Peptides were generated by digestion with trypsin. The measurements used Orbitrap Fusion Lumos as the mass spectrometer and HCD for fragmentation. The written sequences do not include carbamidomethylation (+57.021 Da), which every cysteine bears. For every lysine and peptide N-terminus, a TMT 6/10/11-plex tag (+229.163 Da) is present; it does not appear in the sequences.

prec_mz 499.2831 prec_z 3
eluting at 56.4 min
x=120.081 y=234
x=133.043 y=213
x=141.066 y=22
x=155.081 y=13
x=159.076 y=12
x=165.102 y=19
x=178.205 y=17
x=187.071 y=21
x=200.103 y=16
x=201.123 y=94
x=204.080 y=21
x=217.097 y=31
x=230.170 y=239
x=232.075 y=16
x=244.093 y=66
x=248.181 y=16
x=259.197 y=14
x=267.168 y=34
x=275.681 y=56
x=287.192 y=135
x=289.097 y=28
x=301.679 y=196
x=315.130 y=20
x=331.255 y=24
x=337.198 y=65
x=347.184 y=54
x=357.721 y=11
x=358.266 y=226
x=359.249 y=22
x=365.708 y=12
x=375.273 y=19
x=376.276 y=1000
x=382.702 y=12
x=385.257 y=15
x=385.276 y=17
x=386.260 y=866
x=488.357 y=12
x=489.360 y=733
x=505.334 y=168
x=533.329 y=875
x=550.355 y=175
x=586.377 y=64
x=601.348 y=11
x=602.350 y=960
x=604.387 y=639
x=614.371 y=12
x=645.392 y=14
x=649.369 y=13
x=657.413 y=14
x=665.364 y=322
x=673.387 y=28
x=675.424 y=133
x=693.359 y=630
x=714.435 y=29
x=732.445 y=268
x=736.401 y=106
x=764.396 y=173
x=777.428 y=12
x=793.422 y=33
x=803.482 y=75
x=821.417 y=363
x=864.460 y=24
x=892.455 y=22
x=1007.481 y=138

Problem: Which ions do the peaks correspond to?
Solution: y1 = 376.28, y2 = 489.36, y3 = 604.39, y4 = 675.42, y5 = 732.45, y6 = 803.48, b1 = 287.19, b2 = 386.26, b3 = 533.33, b4 = 693.36, b5 = 764.40, b6 = 821.42, b7 = 892.46, b8 = 1007.48, y1-NH3 = 359.25, y3-H2O = 586.38, y4-H2O = 657.41, y5-H2O = 714.44, y5-H2O++ = 357.72, a1 = 259.20, a2 = 358.27, a3 = 505.33, a4 = 665.36, a5 = 736.40, a6 = 793.42, a7 = 864.46, int AD-CO = 159.08, int AD = 187.07, int AGA = 200.10, int CA-CO = 204.08, int CA = 232.08, int GAD = 244.09, int CAG = 289.10, int AGAD = 315.13, imm. F = 120.08, imm. C(cam) = 133.04, tag ion = 230.17

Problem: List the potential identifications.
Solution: GVFCAGADLK
Confidence in the match: 0.99

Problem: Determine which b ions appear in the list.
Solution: b1, b2, b3, b4, b5, b6, b7 and b8.

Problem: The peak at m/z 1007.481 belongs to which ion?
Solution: m/z 1007.481: b8, the first 8 residues (GVFCAGAD), charge 1+.

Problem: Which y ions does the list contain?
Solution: y1, y2, y3, y4, y5 and y6.